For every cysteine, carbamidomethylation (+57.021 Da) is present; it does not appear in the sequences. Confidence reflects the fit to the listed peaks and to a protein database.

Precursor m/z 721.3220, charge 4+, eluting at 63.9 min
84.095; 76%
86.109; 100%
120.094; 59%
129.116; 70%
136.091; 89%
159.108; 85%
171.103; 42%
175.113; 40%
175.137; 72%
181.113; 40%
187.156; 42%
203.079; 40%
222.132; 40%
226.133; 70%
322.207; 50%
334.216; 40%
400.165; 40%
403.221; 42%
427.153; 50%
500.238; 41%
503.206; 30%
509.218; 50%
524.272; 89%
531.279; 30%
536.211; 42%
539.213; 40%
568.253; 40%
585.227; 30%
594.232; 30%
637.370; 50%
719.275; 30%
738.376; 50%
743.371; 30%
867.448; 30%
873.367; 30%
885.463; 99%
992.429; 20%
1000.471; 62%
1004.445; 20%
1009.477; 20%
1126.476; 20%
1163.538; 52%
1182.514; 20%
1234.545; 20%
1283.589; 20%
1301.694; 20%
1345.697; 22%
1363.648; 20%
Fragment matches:
175.113 → y1+
524.272 → y4+
637.370 → y5+
738.376 → y6+
885.463 → y7+
1000.471 → y8+
1163.538 → y9+
1234.545 → y10+
1363.648 → y11+
867.448 → y7-H2O+
Shortlist: {"DSGWISLCTCNPQEAYDFTLMAFR": "90%"}
Chemical formula: C126H184N32O40S3 | Precursor error: +2.7 ppm | Neutral mass: 2881.259 Da | Residues whose order the peaks leave open: D1-Q13, M21-F23

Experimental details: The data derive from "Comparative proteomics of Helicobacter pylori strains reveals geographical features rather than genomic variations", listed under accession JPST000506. Conditions of this sample: organism: Helicobacter pylori. Protease for the digest: trypsin.